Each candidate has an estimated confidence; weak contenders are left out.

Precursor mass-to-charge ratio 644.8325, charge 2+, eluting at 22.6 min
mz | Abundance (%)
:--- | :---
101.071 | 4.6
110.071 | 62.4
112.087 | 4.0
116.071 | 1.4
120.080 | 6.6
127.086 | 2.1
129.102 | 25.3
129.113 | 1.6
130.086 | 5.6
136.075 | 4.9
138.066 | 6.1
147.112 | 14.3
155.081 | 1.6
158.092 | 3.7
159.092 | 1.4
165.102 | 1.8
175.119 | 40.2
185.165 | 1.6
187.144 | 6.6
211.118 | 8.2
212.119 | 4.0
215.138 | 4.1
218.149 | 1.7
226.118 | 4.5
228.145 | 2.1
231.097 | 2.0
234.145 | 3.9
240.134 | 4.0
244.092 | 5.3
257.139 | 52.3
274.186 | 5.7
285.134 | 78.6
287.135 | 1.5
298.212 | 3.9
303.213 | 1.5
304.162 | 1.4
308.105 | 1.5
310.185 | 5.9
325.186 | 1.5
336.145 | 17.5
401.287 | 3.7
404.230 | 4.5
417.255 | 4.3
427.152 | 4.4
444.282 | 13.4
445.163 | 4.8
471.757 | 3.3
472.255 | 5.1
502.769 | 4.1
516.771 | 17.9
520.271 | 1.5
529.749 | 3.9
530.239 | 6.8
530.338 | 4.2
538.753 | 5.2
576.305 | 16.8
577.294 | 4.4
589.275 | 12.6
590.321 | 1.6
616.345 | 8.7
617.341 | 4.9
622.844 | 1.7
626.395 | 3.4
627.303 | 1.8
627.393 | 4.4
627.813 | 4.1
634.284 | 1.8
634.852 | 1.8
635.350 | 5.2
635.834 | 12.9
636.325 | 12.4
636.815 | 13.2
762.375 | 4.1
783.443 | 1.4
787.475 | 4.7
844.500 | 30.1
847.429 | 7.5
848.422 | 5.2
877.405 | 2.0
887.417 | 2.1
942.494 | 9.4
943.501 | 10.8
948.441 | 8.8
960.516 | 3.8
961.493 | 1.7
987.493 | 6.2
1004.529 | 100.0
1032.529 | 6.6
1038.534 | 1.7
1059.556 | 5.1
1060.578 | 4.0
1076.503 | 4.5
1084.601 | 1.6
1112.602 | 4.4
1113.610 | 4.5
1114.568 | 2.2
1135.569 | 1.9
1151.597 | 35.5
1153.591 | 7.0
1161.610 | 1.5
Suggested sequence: HFC[+57.0215]GGSILNKR (prob. 90%) or HFC[+57.0215]GGSIINKR (prob. 5%)
Modified residues: carbamidomethylation on C3; Elemental formula: C55H89N19O15S; Calculated monoisotopic mass: 1287.6506 Da; Precursor mass error: -0.1 ppm; Explained intensity: 55%; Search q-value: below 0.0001; Measured neutral mass: 1287.650 Da; Residues whose order the peaks leave open: G5-I7
Fragment assignments (best match):
y1: 175.119
y2: 303.213
y3: 417.255
y4: 530.338
y7: 787.475
y8: 844.500
y9: 1004.529
y9++: 502.769
y10: 1151.597
y10++: 576.305
b2: 285.134
b3: 445.163
y1-NH3: 158.092
y5-NH3: 626.395
y9-NH3: 987.493
b3-H2O: 427.152
a2: 257.139
p-NH3++: 636.325
internal FC[+57.0215]: 308.105
imm. H: 110.071
imm. R-NH3: 112.087
imm. F: 120.080
imm. R: 129.113

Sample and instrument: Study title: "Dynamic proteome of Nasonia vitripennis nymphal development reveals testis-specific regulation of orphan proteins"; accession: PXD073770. Sample source (organism): Nasonia vitripennis. The proteins had been digested by trypsin. Note that the instrument was Q Exactive HF.